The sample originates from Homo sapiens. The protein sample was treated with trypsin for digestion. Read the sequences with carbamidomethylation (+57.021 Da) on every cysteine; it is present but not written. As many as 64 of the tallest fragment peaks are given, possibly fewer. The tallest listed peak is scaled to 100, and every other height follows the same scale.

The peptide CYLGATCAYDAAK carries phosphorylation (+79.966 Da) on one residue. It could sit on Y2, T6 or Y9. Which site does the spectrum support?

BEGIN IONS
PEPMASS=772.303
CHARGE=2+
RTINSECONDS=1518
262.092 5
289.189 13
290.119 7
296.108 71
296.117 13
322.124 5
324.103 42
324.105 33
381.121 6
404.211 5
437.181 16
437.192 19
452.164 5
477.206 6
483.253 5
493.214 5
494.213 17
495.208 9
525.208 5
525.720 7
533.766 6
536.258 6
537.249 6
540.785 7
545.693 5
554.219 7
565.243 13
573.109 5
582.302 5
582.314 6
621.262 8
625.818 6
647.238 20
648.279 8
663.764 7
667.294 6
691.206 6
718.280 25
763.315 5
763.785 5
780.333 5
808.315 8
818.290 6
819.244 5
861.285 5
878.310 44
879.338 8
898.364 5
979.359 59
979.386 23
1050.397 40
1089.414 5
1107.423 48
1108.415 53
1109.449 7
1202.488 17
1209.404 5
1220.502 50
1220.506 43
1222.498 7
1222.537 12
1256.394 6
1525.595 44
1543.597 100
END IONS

Result: site Y9, CYLGATCAY(+79.97)DAAK. When tested against y5 at 647.238, y6 at 718.280 and y7 at 878.310, the placement at Y9 holds and the placement at T6 does not. Supporting ion data: y8 at 979.359, y10 at 1107.423 and y11 at 1220.502. Fit: Y9, not Y2.

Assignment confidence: 0.99
Peak labels: y3 (289.189); a2 (296.108); b2 (324.103); y4 (404.211); b3 (437.181); b4 (494.213); a5 (537.249); y10-NH3^2 (545.693); y10^2 (554.219); b5 (565.243); y5 (647.238); b6-H2O (648.279); y6 (718.280); p-NH3^2 (763.785); b7-H2O (808.315); y7-NH3 (861.285); y7 (878.310); b8-H2O (879.338); y8 (979.359); y9 (1050.397); y10-H2O (1089.414); y10 (1107.423); y11-H2O (1202.488); y11 (1220.502); p (1543.597)